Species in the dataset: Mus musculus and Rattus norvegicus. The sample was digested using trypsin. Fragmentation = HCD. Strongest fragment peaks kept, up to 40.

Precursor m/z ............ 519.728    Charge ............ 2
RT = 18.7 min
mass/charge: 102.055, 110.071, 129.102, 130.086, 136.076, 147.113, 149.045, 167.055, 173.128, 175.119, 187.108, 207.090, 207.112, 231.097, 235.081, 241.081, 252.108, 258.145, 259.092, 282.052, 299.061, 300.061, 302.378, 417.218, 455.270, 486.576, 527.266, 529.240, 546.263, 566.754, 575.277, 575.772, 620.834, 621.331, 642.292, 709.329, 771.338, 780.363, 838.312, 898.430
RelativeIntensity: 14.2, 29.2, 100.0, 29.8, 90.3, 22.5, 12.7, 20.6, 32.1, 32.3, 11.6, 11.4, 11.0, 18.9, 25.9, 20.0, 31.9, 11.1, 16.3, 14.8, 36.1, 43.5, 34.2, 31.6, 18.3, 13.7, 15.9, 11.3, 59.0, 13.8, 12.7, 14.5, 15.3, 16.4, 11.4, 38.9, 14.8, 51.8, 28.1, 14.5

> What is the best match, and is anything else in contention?
EEAYENQR 99%

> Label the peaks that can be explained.
immonium Y 136.076
y4+ 546.263
y6+ 780.363
y5+ 709.329
y1+ 175.119
y3+ 417.218
b2-H2O+ 241.081
a2+ 231.097
b2+ 259.092
a1+ 102.055
y4-NH3+ 529.240